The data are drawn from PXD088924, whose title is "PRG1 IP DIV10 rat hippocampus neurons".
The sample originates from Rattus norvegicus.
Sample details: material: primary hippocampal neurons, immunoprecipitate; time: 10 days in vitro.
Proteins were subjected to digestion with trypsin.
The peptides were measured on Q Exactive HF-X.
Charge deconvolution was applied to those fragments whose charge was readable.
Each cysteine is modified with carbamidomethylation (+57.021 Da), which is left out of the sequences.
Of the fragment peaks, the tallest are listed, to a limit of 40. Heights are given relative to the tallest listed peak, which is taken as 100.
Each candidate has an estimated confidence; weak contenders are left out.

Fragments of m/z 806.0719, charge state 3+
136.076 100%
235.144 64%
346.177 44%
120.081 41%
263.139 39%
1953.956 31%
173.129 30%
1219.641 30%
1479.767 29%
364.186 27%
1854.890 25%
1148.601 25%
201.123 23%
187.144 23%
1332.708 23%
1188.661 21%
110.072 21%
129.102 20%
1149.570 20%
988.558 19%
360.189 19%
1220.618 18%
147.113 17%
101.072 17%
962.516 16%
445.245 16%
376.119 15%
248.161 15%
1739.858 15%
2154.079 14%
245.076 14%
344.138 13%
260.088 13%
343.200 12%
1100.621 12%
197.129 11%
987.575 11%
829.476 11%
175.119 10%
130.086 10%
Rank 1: VYTVVDEMFLAGEIRETSQTK, 99%
Error: -2.2 ppm; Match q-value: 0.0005; Taxon: Rattus norvegicus; Measured neutral mass: 2415.194 Da
Identified fragments:
| m/z | ion |
|---|---|
| 101.07 | imm. Q |
| 120.08 | imm. F |
| 129.10 | y(1)-H2O |
| 130.09 | y(1)-NH3 |
| 136.08 | imm. Y |
| 147.11 | y(1) |
| 173.13 | internal TV-CO |
| 201.12 | internal TV |
| 235.14 | a(2) |
| 245.08 | internal DE |
| 248.16 | y(2) |
| 263.14 | b(2) |
| 346.18 | b(3)-H2O |
| 364.19 | b(3) |
| 376.12 | internal DEM |
| 445.25 | b(4)-H2O |
| 962.52 | y(8) |
| 1148.60 | y(10) |
| 1219.64 | y(11) |
| 1332.71 | y(12) |
| 1479.77 | y(13) |
| 1739.86 | y(15) |
| 1854.89 | y(16) |
| 1953.96 | b(17) |
| 2154.08 | y(19) |